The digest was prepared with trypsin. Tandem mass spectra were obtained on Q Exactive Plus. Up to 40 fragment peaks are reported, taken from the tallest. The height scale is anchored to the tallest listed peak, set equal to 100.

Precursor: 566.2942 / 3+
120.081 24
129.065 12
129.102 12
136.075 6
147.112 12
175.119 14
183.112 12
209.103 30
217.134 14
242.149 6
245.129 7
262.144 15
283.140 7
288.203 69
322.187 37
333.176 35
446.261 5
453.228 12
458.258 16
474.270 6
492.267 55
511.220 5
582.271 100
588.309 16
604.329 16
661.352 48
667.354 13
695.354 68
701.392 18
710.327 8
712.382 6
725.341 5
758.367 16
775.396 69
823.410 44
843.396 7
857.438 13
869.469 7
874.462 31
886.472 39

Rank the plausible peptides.
AHIMEIQVNGGTIADK, 99%

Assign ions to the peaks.
129.102 is y1-H2O, 147.112 is y1, 209.103 is b2, 242.149 is int IQ, 322.187 is b3, 333.176 is y3, 446.261 is y4, 453.228 is b4, 582.271 is b5, 604.329 is y6, 661.352 is y7, 695.354 is b6, 758.367 is y8-NH3, 775.396 is y8, 823.410 is b7, 857.438 is y9-NH3, 874.462 is y9
Looks chimeric with: FPGQLNADLR, 2+, precursor 565.80. Ions: 175.119 is y1, 245.129 is b2, 288.203 is y2, 474.270 is y4, 588.309 is y5, 701.392 is y6, 843.396 is b8, 886.472 is y8